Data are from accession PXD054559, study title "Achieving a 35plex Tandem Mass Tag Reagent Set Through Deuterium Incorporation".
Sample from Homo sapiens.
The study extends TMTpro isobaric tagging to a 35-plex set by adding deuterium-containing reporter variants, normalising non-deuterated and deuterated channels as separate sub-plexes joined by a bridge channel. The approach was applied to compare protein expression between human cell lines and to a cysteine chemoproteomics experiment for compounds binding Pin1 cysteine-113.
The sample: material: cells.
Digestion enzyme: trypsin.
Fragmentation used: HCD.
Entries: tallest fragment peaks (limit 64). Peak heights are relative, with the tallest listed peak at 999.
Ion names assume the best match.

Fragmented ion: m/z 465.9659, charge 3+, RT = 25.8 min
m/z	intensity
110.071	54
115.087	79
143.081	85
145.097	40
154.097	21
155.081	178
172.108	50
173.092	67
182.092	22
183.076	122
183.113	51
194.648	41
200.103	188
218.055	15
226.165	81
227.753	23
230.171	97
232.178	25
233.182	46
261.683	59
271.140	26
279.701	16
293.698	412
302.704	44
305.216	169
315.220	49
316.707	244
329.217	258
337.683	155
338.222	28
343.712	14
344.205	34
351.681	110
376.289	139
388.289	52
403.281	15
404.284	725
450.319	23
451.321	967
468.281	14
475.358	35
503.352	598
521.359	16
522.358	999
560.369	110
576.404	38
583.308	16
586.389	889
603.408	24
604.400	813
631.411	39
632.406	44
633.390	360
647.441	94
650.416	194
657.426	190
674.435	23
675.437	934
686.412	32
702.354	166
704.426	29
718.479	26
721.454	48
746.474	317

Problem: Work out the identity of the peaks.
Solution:
mz,ion
451.321,y1+ +K[+304.2071]
226.165,y1++
522.358,y2+ +A
261.683,y2++
650.416,y3+ +Q
721.454,y4+ +A
404.284,b1+ +[+304.2071]-V
503.352,b2+ +V
604.400,b3+ +T
675.437,b4+ +A
746.474,b5+ +A
632.406,y3-H2O+
633.390,y3-NH3+
704.426,y4-NH3+
586.389,b3-H2O+
657.426,b4-H2O+
376.289,a1+
475.358,a2+
576.404,a3+
647.441,a4+
718.479,a5+
115.087,int. AA-CO
143.081,int. AA
145.097,int. TA-CO
155.081,int. TA-H2O
172.108,int. AQ-CO
173.092,int. TA
200.103,int. AQ
271.140,int. AAQ
305.216,whole tag

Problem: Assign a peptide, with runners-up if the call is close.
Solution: [+304.2071]-VVTAAQAK[+304.2071]
P(correct): 0.99